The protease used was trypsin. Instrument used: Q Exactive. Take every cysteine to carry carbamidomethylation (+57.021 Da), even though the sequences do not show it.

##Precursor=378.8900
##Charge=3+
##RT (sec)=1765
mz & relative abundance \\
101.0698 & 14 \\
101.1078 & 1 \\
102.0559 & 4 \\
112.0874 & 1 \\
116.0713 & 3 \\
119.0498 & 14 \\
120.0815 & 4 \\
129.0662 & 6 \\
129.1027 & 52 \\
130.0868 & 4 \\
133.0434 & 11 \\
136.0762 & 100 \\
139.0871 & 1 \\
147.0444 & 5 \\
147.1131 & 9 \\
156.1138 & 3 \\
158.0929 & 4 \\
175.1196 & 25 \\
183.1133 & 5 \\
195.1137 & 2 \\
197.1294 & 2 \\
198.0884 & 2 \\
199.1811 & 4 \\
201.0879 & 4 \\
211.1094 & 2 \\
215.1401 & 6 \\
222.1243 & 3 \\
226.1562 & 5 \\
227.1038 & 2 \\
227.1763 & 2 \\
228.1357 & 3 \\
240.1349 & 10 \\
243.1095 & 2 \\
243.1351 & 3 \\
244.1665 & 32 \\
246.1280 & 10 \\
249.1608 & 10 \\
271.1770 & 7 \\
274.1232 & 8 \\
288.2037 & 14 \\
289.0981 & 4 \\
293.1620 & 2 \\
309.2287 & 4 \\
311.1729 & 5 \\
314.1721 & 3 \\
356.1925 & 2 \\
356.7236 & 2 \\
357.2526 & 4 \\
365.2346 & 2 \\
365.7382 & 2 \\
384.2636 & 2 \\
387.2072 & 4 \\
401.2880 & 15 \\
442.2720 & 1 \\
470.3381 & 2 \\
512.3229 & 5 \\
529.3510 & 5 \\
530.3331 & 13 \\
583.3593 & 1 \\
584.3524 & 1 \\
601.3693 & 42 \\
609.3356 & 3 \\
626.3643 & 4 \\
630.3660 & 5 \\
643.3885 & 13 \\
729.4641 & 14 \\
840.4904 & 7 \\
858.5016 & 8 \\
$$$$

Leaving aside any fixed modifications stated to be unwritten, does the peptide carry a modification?
No, nothing to report.

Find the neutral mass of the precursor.
It comes to 1133.648 Da, via (m/z − 1.00728) × 3.

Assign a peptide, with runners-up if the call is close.
YIEKAEIIR
Est. probability: 0.99

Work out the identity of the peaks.
ion	m/z
imm(K)	101.1078
imm(E)	102.0559
imm(R-NH3)	112.0874
imm(Y)	136.0762
y1-NH3	158.0929
y1	175.1196
II-CO internal	199.1811
AE internal	201.0879
IE-CO internal	215.1401
II internal	227.1763
IE internal	243.1351
a2	249.1608
y2-NH3	271.1770
y2	288.2037
AEI internal	314.1721
y6-NH3++	356.7236
y6++	365.2346
y3-NH3	384.2636
y3	401.2880
y4-H2O	512.3229
y4	530.3331
y5-H2O	583.3593
y5	601.3693
y6	729.4641
y7-H2O	840.4904
y7	858.5016
Probably mixed in: GACLLPK/2 at m/z 379.72, with b2 129.0662, y1 147.1131, y2 244.1665, b3 289.0981, y3 357.2526, y4 470.3381, y5 630.3660